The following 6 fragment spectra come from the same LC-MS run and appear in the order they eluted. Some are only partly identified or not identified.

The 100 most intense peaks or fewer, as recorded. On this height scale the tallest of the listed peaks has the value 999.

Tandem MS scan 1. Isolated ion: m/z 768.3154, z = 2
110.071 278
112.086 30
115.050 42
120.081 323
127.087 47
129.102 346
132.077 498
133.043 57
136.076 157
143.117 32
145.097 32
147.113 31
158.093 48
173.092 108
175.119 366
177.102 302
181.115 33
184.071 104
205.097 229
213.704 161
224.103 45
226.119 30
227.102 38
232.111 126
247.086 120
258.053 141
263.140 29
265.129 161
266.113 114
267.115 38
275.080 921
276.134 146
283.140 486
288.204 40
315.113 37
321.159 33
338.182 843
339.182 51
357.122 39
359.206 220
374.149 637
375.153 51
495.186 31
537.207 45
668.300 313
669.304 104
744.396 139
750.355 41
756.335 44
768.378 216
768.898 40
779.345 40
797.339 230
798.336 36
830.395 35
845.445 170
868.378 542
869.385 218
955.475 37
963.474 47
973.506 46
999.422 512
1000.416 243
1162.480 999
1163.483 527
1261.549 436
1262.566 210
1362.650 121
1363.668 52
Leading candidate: NC[+57.0215]VYMAESQDYR [confident]
Intensity explained: 59%
Bonds covered: 8 of 11
Neutral mass: 1534.616 Da
Annotated peaks:
* 112.09 = imm. R-NH3
* 133.04 = imm. C(cam)
* 136.08 = imm. Y
* 158.09 = y1-NH3
* 175.12 = y1
* 247.09 = a2
* 258.05 = b2-NH3
* 263.14 = VY internal
* 275.08 = b2
* 338.18 = y2
* 339.18 = y2 isotope
* 357.12 = b3-NH3
* 374.15 = b3
* 375.15 = b3 isotope
* 495.19 = YMAE internal
* 537.21 = b4
* 668.30 = y5
* 669.30 = y5 isotope
* 797.34 = y6
* 798.34 = y6 isotope
* 868.38 = y7
* 869.39 = y7 isotope
* 999.42 = y8
* 1000.42 = y8 isotope
* 1162.48 = y9
* 1163.48 = y9 isotope
* 1261.55 = y10

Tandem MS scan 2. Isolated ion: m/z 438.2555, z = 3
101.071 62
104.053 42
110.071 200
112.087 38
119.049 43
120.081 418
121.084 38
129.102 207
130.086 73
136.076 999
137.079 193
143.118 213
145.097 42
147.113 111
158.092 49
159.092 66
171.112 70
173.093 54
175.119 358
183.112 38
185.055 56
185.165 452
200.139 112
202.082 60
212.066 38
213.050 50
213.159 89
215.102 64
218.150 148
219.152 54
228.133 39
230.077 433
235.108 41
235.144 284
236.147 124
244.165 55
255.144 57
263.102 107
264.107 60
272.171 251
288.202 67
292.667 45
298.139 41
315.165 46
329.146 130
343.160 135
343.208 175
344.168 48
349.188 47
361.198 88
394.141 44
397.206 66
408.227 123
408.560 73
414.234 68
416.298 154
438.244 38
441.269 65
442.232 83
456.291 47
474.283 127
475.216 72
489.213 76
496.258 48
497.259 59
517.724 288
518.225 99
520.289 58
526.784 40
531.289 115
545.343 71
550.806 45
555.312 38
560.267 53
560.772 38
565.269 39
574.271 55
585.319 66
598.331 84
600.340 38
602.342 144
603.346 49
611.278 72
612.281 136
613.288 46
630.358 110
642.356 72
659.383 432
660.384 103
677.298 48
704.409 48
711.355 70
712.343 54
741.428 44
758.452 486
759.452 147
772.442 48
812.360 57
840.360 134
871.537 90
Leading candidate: IVDNIVNEIRK [probable]
Intensity explained: 28%
Bonds covered: 8 of 10
Neutral mass: 1311.745 Da
Annotated peaks:
* 112.09 = imm. R-NH3
* 129.10 = y1-H2O
* 130.09 = y1-NH3
* 147.11 = y1
* 185.17 = a2
* 200.14 = y3-NH3++
* 213.16 = b2
* 329.15 = VDN internal
* 343.16 = DNI internal
* 414.23 = a4
* 416.30 = y3
* 442.23 = b4
* 545.34 = y4
* 550.81 = y9++
* 555.31 = b5
* 600.34 = y10++
* 642.36 = y5-NH3
* 659.38 = y5
* 660.38 = y5 isotope
* 741.43 = y6-NH3
* 758.45 = y6
* 759.45 = y6 isotope
* 871.54 = y7

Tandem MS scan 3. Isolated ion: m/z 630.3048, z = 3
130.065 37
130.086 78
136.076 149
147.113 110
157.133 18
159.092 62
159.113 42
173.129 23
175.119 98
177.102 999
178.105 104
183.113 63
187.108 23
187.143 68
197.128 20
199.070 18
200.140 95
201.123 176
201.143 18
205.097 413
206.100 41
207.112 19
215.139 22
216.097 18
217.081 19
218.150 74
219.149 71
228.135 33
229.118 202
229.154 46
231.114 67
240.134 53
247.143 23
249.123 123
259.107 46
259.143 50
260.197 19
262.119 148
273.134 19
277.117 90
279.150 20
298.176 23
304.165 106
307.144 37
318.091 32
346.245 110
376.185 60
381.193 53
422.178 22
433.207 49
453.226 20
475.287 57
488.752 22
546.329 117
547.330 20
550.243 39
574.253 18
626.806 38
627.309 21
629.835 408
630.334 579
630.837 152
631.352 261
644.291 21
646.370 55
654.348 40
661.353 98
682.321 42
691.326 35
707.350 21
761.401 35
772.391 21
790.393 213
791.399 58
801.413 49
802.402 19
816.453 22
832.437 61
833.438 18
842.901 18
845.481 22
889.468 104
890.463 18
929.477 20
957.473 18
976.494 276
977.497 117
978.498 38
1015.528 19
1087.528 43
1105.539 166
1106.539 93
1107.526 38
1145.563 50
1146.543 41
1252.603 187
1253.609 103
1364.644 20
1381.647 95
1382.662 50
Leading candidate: GFGFVEFESVEDAEKAK [confident]
Intensity explained: 62%
Bonds covered: 14 of 16
Neutral mass: 1887.893 Da
Annotated peaks:
* 130.09 = y1-NH3
* 147.11 = y1
* 159.11 = SV-CO internal
* 177.10 = a2
* 178.11 = a2 isotope
* 187.11 = SV internal
* 199.07 = ES-H2O internal
* 200.14 = y2-H2O
* 201.12 = y2-NH3
* 201.14 = y2-H2O isotope
* 205.10 = b2
* 206.10 = b2 isotope
* 217.08 = ES internal
* 218.15 = y2
* 219.15 = FV-CO internal
* 229.12 = VE internal
* 247.14 = FV internal
* 249.12 = EF-CO internal
* 259.11 = EF-H2O internal
* 262.12 = b3
* 277.12 = EF internal
* 304.17 = GFV internal
* 346.25 = y3
* 376.19 = FVE internal
* 433.21 = GFVE internal
* 475.29 = y4
* 488.75 = y9++
* 546.33 = y5
* 547.33 = y5 isotope
* 626.81 = y11++
* 627.31 = y11++ isotope
* 661.35 = y6
* 682.32 = y12-H2O++
* 691.33 = y12++
* 772.39 = y7-H2O
* 790.39 = y7
* 791.40 = y7 isotope
* 842.90 = y15++
* 889.47 = y8
* 976.49 = y9
* 977.50 = y9 isotope
* 978.50 = y9 2nd isotope
* 1087.53 = y10-H2O
* 1105.54 = y10
* 1106.54 = y10 isotope
* 1252.60 = y11
* 1253.61 = y11 isotope
* 1381.65 = y12

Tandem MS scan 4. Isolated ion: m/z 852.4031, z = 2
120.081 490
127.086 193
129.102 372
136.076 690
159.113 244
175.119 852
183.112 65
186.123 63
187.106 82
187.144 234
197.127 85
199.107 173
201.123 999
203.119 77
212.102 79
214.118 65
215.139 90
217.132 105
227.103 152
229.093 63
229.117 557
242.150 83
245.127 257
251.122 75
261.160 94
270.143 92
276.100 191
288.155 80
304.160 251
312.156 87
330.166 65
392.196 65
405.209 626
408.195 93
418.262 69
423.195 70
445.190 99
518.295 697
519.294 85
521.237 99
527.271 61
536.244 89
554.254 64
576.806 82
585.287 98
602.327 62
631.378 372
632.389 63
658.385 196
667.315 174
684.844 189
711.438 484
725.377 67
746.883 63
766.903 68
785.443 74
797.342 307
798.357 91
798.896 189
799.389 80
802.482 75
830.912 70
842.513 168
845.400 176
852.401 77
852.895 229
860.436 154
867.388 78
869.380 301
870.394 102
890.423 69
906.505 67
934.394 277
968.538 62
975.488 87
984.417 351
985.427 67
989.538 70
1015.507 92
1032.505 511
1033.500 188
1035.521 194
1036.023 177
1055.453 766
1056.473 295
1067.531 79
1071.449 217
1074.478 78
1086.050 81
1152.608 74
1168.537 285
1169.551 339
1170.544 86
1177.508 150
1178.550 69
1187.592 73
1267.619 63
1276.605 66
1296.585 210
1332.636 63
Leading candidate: LFM[+15.9949]QIADAMASNGYR [probable]
Intensity explained: 25%
Bonds covered: 9 of 14
Neutral mass: 1702.792 Da
Annotated peaks:
* 120.08 = imm. F
* 136.08 = imm. Y
* 175.12 = y1
* 261.16 = b2
* 408.20 = b3
* 536.24 = b4
* 667.32 = y6
* 798.36 = y7
* 869.38 = y8
* 984.42 = y9
* 985.43 = y9 isotope
* 1055.45 = y10
* 1168.54 = y11
* 1296.59 = y12

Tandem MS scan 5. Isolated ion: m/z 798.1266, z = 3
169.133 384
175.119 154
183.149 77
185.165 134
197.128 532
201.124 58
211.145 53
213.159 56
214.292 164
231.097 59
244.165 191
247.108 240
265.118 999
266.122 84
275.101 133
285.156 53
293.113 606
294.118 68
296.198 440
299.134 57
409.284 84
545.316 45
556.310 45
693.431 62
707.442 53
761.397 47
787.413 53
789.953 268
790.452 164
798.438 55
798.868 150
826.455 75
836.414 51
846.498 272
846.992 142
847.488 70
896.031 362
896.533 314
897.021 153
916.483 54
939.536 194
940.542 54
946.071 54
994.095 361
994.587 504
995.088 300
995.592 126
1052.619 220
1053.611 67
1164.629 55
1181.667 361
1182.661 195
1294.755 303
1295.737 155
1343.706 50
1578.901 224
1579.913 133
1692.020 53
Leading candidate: EYIPVVLGNLIEIINRPNTPK [confident]
Intensity explained: 74%
Bonds covered: 12 of 20
Neutral mass: 2391.358 Da
Annotated peaks:
* 169.13 = PV-CO internal
* 183.15 = IP-CO internal
* 185.17 = VL-CO internal
* 197.13 = PV internal
* 211.15 = IP internal
* 213.16 = VL internal
* 244.17 = y2
* 265.12 = a2
* 266.12 = a2 isotope
* 275.10 = b2-H2O
* 285.16 = LGN internal
* 293.11 = b2
* 294.12 = b2 isotope
* 296.20 = PVV internal
* 409.28 = IPVV internal
* 556.31 = y5
* 789.95 = y14++
* 790.45 = y14++ isotope
* 826.46 = y7
* 846.50 = y15++
* 846.99 = y15++ isotope
* 847.49 = y15++ 2nd isotope
* 896.03 = y16++
* 896.53 = y16++ isotope
* 939.54 = y8
* 940.54 = y8 isotope
* 994.10 = y18++
* 1052.62 = y9
* 1164.63 = y10-NH3
* 1181.67 = y10
* 1182.66 = y10 isotope
* 1294.76 = y11
* 1578.90 = y14
* 1579.91 = y14 isotope

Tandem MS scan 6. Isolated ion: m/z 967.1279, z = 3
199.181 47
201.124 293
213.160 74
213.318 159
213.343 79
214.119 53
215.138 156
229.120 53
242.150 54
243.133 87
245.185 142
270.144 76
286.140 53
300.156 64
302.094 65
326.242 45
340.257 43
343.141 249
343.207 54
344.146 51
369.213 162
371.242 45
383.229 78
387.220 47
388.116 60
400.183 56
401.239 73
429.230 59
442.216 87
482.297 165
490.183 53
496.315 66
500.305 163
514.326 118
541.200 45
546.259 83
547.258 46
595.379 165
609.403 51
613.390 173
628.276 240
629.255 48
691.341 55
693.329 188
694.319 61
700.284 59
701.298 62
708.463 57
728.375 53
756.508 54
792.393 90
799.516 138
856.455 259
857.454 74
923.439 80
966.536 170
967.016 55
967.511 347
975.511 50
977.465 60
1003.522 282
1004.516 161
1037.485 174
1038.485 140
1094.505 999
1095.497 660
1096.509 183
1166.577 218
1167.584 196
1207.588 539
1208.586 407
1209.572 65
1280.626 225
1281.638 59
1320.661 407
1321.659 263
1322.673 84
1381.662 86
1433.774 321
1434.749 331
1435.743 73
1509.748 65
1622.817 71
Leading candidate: TLRDIEQFYNTQIEEM[+15.9949]PMNVADLI [possible]; alternatively TLRDIEQFYNTQIEEMPM[+15.9949]NVADLI [unlikely]
Neutral mass: 2898.362 Da
Annotated peaks (first sequence):
* 215.14 = b2
* 245.19 = y2
* 371.24 = b3
* 691.34 = b11++
* 856.46 = b7
* 857.45 = b7 isotope
* 1003.52 = b8
* 1166.58 = b9
* 1167.58 = b9 isotope
* 1280.63 = b10
* 1281.64 = b10 isotope
* 1381.66 = b11
* 1509.75 = b12
* 1622.82 = b13
Probably co-isolated: VISSILLLGNMVFQQDR (2+), giving b2 213.16, b5 500.31, y4 546.26, b6 613.39, y5 693.33, y7 923.44, y8 1037.49, y9 1094.51, y10 1207.59

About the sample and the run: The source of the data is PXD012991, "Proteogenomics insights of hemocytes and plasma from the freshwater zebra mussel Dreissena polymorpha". The sample was taken from Dreissena polymorpha. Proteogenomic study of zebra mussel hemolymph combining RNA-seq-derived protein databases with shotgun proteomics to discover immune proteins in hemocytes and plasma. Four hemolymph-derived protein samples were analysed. Digest: trypsin. Instrument = Q Exactive.